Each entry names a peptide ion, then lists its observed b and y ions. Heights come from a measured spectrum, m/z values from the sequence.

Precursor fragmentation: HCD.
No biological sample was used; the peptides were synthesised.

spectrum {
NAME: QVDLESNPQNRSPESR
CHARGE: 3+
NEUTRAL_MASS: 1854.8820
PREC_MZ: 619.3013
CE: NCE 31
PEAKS
864.419[8] (y15++)
814.885[100] (y14++)
757.371[27] (y13++)
700.829[66] (y12++)
636.308[77] (y11++)
592.792[12] (y10++)
575.278[2] (y5)
535.771[26] (y9++)
488.246[2] (y4)
343.161[2] (b3)
262.151[9] (y2)
228.134[6] (b2)
175.119[2] (y1)
}

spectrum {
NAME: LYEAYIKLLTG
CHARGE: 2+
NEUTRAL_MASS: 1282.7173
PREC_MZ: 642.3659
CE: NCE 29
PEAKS
1170.641[8] (y10)
1107.645[18] (b9)
1007.577[48] (y9)
994.561[27] (b8)
881.477[7] (b7)
878.535[36] (y8)
807.497[33] (y7)
753.382[9] (b6)
644.434[33] (y6)
640.298[12] (b5)
604.850[1] (b10++)
585.824[3] (y10++)
531.350[39] (y5)
504.292[1] (y9++)
497.784[3] (b8++)
477.234[32] (b4)
441.242[2] (b7++)
406.197[37] (b3)
404.252[2] (y7++)
403.255[2] (y4)
290.171[3] (y3)
277.155[100] (b2)
177.087[54] (y2)
}

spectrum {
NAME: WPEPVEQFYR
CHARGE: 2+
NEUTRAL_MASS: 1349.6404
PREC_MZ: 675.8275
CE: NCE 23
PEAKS
1176.536[1] (b9)
1164.568[26] (y9)
1067.516[31] (y8)
1013.473[1] (b8)
938.473[100] (y7)
841.420[4] (y6)
742.352[10] (y5)
738.346[2] (b6)
613.309[12] (y4)
582.788[69] (y9++)
534.261[14] (y8++)
485.251[7] (y3)
469.740[17] (y7++)
413.182[36] (b3)
338.182[6] (y2)
284.139[14] (b2)
175.119[6] (y1)
}